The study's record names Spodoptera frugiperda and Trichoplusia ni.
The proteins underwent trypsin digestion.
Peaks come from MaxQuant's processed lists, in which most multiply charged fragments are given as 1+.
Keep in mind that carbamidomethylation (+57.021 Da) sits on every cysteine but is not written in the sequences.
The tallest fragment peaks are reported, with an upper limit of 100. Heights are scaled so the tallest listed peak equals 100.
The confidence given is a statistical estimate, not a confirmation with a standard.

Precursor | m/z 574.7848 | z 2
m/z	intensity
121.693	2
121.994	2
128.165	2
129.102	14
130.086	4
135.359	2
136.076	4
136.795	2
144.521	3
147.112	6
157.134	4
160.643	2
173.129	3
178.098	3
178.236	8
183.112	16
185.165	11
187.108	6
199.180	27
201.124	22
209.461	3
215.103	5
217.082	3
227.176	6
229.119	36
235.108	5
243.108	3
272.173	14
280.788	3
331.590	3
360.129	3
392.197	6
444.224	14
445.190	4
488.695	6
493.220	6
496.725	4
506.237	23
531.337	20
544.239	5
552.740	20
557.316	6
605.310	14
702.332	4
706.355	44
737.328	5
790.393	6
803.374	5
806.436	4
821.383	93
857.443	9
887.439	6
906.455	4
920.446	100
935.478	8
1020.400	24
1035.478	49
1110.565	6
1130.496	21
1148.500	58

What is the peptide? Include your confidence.
LDVDTVNGGMK
Confidence: very high

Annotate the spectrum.
129.102 [y1-H2O+]; 130.086 [y1-NH3+]; 147.112 [y1+]; 187.108 [int DV-CO]; 201.124 [a2+]; 215.103 [int DV]; 217.082 [int DT]; 229.119 [b2+]; 392.197 [y4+]; 506.237 [y5+]; 605.310 [y6+]; 706.355 [y7+]; 803.374 [y8-H2O+]; 821.383 [y8+]; 920.446 [y9+]; 1035.478 [y10+]

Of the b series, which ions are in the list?
b2.

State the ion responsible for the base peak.
The ion y9+ accounts for m/z 920.446: the last 9 residues (VDTVNGGMK), charge 1+.

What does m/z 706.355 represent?
The peak at m/z 706.355 is y7+: the last 7 residues (TVNGGMK), charge 1+.

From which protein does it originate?
SFRICE_013857 (SFRICE_013857, A0A2H1WN87, Spodoptera frugiperda), residues 429 to 439 (other genes whose proteins hold it: 2).